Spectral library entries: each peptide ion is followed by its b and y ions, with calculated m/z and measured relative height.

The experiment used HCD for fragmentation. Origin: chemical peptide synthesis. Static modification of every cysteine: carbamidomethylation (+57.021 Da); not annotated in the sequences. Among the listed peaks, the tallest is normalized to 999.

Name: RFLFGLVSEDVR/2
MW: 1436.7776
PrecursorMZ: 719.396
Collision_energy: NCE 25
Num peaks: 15
175.119 50 y1
274.187 999 y2
304.177 6 b2
389.214 21 y3
417.255 6 b7(2+)
417.261 6 b3
582.806 6 b10(2+)
734.435 11 b6
833.503 12 b7
1021.531 7 y9
1049.578 21 b9
1134.615 6 y10
1164.605 698 b10
1263.673 19 b11
1281.684 21 y11

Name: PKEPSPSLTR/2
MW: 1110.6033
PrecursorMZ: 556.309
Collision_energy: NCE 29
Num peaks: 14
175.119 29 y1
226.155 380 b2
276.167 11 y2
287.171 10 y5(2+)
330.687 8 y6(2+)
355.198 462 b3
379.214 11 y7(2+)
507.783 137 y9(2+)
539.282 9 b5
573.336 41 y5
660.367 27 y6
757.420 999 y7
886.463 484 y8
1014.558 43 y9

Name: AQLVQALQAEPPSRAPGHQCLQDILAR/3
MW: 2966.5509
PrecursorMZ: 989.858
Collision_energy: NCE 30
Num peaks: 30
175.119 88 y1
200.103 628 b2
313.187 644 b3
359.240 13 y3
412.255 195 b4
472.324 209 y4
540.314 72 b5
611.351 155 b6
704.362 31 y12(2+)
724.435 74 b7
828.494 12 y7
852.494 29 b8
861.447 11 y15(2+)
909.973 47 y16(2+)
923.531 57 b9
926.495 14 b18(2+)
958.500 999 y17(2+)
988.524 33 y8
1023.021 160 y18(2+)
1052.573 39 b10
1058.539 270 y19(2+)
1116.583 30 y9
1122.569 249 y20(2+)
1179.111 213 y21(2+)
1214.629 222 y22(2+)
1248.624 16 b23(2+)
1278.659 226 y23(2+)
1328.193 66 y24(2+)
1384.735 35 y25(2+)
1407.716 18 y12

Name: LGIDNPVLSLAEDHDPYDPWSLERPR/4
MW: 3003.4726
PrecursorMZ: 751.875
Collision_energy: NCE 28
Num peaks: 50
171.113 144 b2
175.119 9 y1
214.640 37 y3(2+)
272.172 18 y2
284.197 85 b3
335.703 6 y5(2+)
399.224 247 b4
428.273 21 y3
472.259 3 y7(2+)
513.267 127 b5
520.785 886 y8(2+)
556.602 41 y13(3+)
578.299 11 y9(2+)
594.945 19 y14(3+)
610.320 16 b6
637.959 14 y15(3+)
659.831 5 y10(2+)
661.638 45 y16(3+)
670.399 4 y5
699.333 53 y17(3+)
708.357 383 y11(2+)
728.343 210 y18(3+)
737.880 12 b14(2+)
757.432 8 y6
765.870 53 y12(2+)
766.038 218 y19(3+)
795.394 20 b15(2+)
799.061 118 y20(3+)
822.472 13 b8
831.412 999 y21(3+)
834.400 82 y13(2+)
869.426 167 y22(3+)
891.913 37 y14(2+)
907.768 256 y23(3+)
909.504 7 b9
911.777 53 b24(3+)
945.463 35 y24(3+)
956.435 46 y15(2+)
964.470 94 y25(3+)
982.965 32 b18(2+)
991.953 97 y16(2+)
1040.564 54 y8
1048.495 45 y17(2+)
1092.011 138 y18(2+)
1148.553 102 y19(2+)
1198.088 21 y20(2+)
1246.614 45 y21(2+)
1361.149 8 y23(2+)
1415.688 14 b25(2+)
1415.707 14 y11